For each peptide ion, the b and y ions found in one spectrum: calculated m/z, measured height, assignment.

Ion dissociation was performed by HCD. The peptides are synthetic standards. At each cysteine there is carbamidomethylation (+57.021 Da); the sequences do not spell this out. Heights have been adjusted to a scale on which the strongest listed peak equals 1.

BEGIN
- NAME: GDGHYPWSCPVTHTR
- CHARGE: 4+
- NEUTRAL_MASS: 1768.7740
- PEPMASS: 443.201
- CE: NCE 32
710.394=1.00 <y6>
514.273=0.60 <y4>
355.701=0.50 <y6++>
530.199=0.23 <b5>
613.342=0.21 <y5>
175.119=0.21 <y1>
413.226=0.16 <y3>
435.716=0.13 <y7++>
276.167=0.11 <y2>
367.136=0.10 <b4>
627.252=0.09 <b6>
957.457=0.08 <y8>
479.232=0.07 <y8++>
407.169=0.06 <b7++>
173.056=0.05 <b2>
572.272=0.05 <y9++>
257.640=0.05 <y4++>
620.798=0.04 <y10++>
870.425=0.04 <y7>
207.116=0.03 <y3++>
813.331=0.03 <b7>
307.174=0.02 <y5++>
314.130=0.02 <b6++>
END

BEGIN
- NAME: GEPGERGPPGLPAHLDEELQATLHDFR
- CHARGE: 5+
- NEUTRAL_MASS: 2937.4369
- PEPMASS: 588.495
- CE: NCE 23
187.071=1.00 <b2>
322.187=0.25 <y2>
631.315=0.20 <y16+++>
550.796=0.19 <y9++>
574.273=0.11 <y4>
720.367=0.11 <y19+++>
494.254=0.09 <y8++>
987.501=0.07 <y8>
575.285=0.05 <y14+++>
390.685=0.05 <b8++>
793.894=0.05 <y13++>
737.352=0.05 <y12++>
687.357=0.04 <y5>
862.424=0.04 <y14++>
946.469=0.03 <y16++>
430.225=0.03 <y7++>
284.124=0.03 <b3>
788.405=0.03 <y6>
394.706=0.02 <y6++>
859.442=0.02 <y7>
287.640=0.02 <y4++>
529.599=0.02 <y13+++>
651.322=0.02 <b19+++>
524.265=0.02 <b11++>
175.119=0.02 <y1>
615.317=0.02 <y10++>
437.214=0.01 <y3>
END

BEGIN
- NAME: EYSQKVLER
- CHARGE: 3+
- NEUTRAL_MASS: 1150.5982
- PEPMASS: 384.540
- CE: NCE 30
417.246=1.00 <y3>
516.314=0.69 <y4>
644.409=0.49 <y5>
304.162=0.37 <y2>
175.119=0.36 <y1>
430.253=0.30 <y7++>
322.708=0.13 <y5++>
511.785=0.03 <y8++>
209.126=0.02 <y3++>
386.737=0.02 <y6++>
772.468=0.02 <y6>
293.113=0.01 <b2>
859.500=0.01 <y7>
258.661=0.01 <y4++>
END

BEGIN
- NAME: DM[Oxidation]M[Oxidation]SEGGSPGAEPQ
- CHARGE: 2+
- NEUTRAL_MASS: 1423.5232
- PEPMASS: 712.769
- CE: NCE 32
244.129=1.00 <y2>
147.076=0.18 <y1>
598.283=0.11 <y6>
410.105=0.06 <b3>
263.070=0.04 <b2>
827.255=0.04 <b8>
626.180=0.03 <b5>
373.172=0.03 <y3>
497.137=0.02 <b4>
1181.409=0.02 <b12>
1052.366=0.01 <b11>
740.223=0.01 <b7>
END

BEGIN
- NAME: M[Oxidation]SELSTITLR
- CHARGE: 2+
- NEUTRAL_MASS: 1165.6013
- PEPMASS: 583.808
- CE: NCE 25
690.414=1.00 <y6>
803.499=0.67 <y7>
235.075=0.61 <b2>
364.117=0.54 <b3>
932.541=0.43 <y8>
389.251=0.34 <y3>
603.382=0.34 <y5>
477.201=0.23 <b4>
175.119=0.16 <y1>
502.335=0.15 <y4>
1019.573=0.15 <y9>
288.203=0.08 <y2>
564.233=0.06 <b5>
END

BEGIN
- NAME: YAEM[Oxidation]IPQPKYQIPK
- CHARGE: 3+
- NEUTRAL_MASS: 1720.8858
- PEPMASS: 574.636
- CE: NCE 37
244.166=1.00 <y2>
873.519=0.39 <y7>
235.108=0.34 <b2>
147.113=0.25 <y1>
1098.631=0.24 <y9>
549.819=0.18 <y9++>
648.372=0.10 <y5>
364.150=0.09 <b3>
511.186=0.08 <b4>
357.250=0.06 <y3>
437.263=0.05 <y7++>
606.361=0.03 <y10++>
485.308=0.03 <y4>
776.466=0.02 <y6>
744.400=0.02 <y12++>
624.270=0.02 <b5>
679.879=0.02 <y11++>
1001.578=0.01 <y8>
1211.715=0.01 <y10>
537.768=0.01 <b9++>
1074.529=0.01 <b9>
END

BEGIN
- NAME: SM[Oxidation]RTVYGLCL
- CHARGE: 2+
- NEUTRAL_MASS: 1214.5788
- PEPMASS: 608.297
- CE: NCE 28
292.133=1.00 <y2>
924.461=1.00 <b8>
754.355=0.26 <b6>
811.377=0.26 <b7>
591.292=0.17 <b5>
462.734=0.11 <b8++>
132.102=0.08 <y1>
1084.491=0.08 <b9>
625.301=0.05 <y5>
406.192=0.04 <b7++>
405.217=0.04 <y3>
542.749=0.03 <b9++>
391.176=0.03 <b3>
981.519=0.03 <y8>
462.238=0.03 <y4>
492.223=0.02 <b4>
235.075=0.01 <b2>
END

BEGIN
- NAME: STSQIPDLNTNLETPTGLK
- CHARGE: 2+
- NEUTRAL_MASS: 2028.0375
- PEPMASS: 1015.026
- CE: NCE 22
1512.790=1.00 <y14>
517.262=0.41 <b5>
404.178=0.17 <b4>
756.899=0.16 <y14++>
1187.627=0.08 <y11>
515.319=0.08 <y5>
813.441=0.07 <y15++>
920.986=0.05 <y17++>
842.425=0.05 <b8>
616.366=0.04 <y6>
1073.584=0.04 <y10>
1625.875=0.04 <y15>
1514.733=0.03 <b14>
745.409=0.03 <y7>
877.470=0.02 <y16++>
972.536=0.02 <y9>
1300.711=0.02 <y12>
858.493=0.02 <y8>
189.087=0.01 <b2>
1413.686=0.01 <b13>
956.468=0.01 <b9>
317.218=0.01 <y3>
1284.643=0.01 <b12>
147.113=0.01 <y1>
971.510=0.01 <y18++>
1171.559=0.01 <b11>
END

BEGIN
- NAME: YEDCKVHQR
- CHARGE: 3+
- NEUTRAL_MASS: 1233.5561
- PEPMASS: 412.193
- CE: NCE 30
440.236=1.00 <y3>
414.219=0.98 <y6++>
539.305=0.82 <y4>
536.254=0.69 <y8++>
471.732=0.55 <y7++>
667.400=0.39 <y5>
175.119=0.37 <y1>
303.178=0.37 <y2>
END

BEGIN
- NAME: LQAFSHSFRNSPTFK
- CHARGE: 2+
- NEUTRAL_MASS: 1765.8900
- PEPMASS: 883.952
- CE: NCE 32
242.150=1.00 <b2>
313.187=0.96 <b3>
763.381=0.88 <y13++>
1307.649=0.85 <y11>
1083.558=0.78 <y9>
737.365=0.64 <b13++>
1220.617=0.61 <y10>
492.282=0.52 <y4>
294.181=0.39 <y2>
827.410=0.37 <y14++>
727.862=0.35 <y12++>
1525.755=0.35 <y13>
810.900=0.33 <b14++>
996.526=0.32 <y8>
1454.718=0.26 <y12>
147.113=0.26 <y1>
684.346=0.15 <b6>
1275.623=0.15 <b11>
654.328=0.13 <y11++>
610.812=0.13 <y10++>
END

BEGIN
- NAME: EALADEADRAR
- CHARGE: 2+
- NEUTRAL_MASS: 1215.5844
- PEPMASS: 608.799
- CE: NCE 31
359.186=1.00 <y6++>
402.257=0.51 <y3>
201.087=0.47 <b2>
544.278=0.44 <y10++>
175.119=0.38 <y1>
508.760=0.25 <y9++>
314.171=0.23 <b3>
903.428=0.16 <y8>
246.156=0.15 <y2>
717.364=0.12 <y6>
416.699=0.12 <y7++>
294.664=0.11 <y5++>
832.391=0.11 <y7>
452.218=0.10 <y8++>
588.321=0.08 <y5>
1042.480=0.08 <b10>
971.443=0.04 <b9>
END

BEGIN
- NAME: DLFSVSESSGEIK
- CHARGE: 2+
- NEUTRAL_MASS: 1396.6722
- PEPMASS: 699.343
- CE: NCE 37
836.400=1.00 <y8>
229.118=0.98 <b2>
1022.500=0.50 <y10>
620.325=0.44 <y6>
935.468=0.30 <y9>
260.197=0.27 <y2>
446.261=0.20 <y4>
533.293=0.19 <y5>
376.187=0.18 <b3>
147.113=0.17 <y1>
749.368=0.17 <y7>
1169.568=0.15 <y11>
463.219=0.08 <b4>
389.239=0.06 <y3>
END

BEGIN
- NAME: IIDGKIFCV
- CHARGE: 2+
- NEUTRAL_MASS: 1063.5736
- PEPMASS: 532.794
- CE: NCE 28
838.413=1.00 <y7>
227.175=0.24 <b2>
951.497=0.22 <y8>
723.386=0.13 <y6>
278.117=0.09 <y2>
527.319=0.05 <b5>
425.185=0.04 <y3>
787.471=0.04 <b7>
118.086=0.03 <y1>
947.502=0.03 <b8>
342.202=0.03 <b3>
640.403=0.02 <b6>
666.364=0.02 <y5>
538.269=0.02 <y4>
476.252=0.02 <y8++>
474.255=0.01 <b8++>
END